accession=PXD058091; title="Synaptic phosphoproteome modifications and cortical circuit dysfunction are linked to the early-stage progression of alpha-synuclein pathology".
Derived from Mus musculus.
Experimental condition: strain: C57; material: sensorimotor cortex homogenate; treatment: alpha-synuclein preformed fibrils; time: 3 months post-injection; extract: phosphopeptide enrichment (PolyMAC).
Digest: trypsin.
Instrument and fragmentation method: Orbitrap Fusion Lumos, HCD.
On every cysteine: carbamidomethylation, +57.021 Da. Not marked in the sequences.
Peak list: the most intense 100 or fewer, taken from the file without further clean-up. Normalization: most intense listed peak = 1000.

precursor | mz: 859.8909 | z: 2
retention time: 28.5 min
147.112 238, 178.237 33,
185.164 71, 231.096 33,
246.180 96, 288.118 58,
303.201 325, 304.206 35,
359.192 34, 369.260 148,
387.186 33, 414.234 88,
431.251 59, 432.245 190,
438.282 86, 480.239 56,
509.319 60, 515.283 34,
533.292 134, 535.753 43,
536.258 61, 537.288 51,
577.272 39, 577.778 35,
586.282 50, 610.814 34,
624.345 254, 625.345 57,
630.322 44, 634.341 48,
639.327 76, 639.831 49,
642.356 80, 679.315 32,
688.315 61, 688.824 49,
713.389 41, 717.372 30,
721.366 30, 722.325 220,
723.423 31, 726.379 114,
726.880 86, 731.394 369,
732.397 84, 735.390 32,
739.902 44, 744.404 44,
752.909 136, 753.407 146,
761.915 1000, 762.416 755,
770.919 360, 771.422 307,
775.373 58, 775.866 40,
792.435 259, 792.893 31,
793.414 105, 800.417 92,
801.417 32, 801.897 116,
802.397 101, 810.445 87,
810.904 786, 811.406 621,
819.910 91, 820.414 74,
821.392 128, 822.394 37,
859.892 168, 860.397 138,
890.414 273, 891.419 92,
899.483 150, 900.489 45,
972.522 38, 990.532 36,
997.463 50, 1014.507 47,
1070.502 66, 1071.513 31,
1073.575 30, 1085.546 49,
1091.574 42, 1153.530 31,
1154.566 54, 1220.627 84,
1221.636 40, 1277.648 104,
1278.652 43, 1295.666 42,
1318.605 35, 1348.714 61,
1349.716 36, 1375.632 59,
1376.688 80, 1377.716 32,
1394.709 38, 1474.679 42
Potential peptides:
* VIRS[Phospho]ADVS[Phospho]PTTEGVK	confident, 99%
Modified residues: phosphorylation on S4 and phosphorylation on S8 | Molecular formula: C66H117N19O30P2 | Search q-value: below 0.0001
Peaks accounted for:
| m/z | ion |
|---|---|
| 147.112 | y(1) |
| 246.180 | y(2) |
| 303.201 | y(3) |
| 432.245 | y(4) |
| 533.292 | y(5) |
| 634.341 | y(6) |
| 731.394 | y(7) |
| 997.463 | y(9) |
| 369.260 | b(3) |
| 536.258 | b(4) |
| 722.325 | b(6) |
| 821.392 | b(7) |
| 414.234 | y(4)-H2O |
| 515.283 | y(5)-H2O |
| 713.389 | y(7)-H2O |
| 800.417 | y(8)-H3PO4 |
| 899.483 | y(9)-H3PO4 |
| 1014.507 | y(10)-H3PO4 |
| 1085.546 | y(11)-H3PO4 |
| 438.282 | b(4)-H3PO4 |
| 509.319 | b(5)-H3PO4 |
| 624.345 | b(6)-H3PO4 |
| 890.414 | b(8)-H3PO4 |
| 1318.605 | b(12)-H3PO4 |
| 1375.632 | b(13)-H3PO4 |
| 688.315 | b(13)-H3PO4^2+ |
| 1474.679 | b(14)-H3PO4 |
| 185.164 | a(2) |
| 810.904 | prec-H3PO4^2+ |
| 859.892 | prec^2+ |
| 231.096 | internal-TE |
| 288.118 | internal-TEG |
| 387.186 | internal-TEGV |
| 304.206 | y(3) isotope |
| 625.345 | b(6)-H3PO4 isotope |
| 732.397 | y(7) isotope |
| 801.417 | y(8)-H3PO4 isotope |
| 811.406 | prec-H3PO4^2+ isotope |
| 822.394 | b(7) isotope |
| 860.397 | prec^2+ isotope |
| 891.419 | b(8)-H3PO4 isotope |
| 900.489 | y(9)-H3PO4 isotope |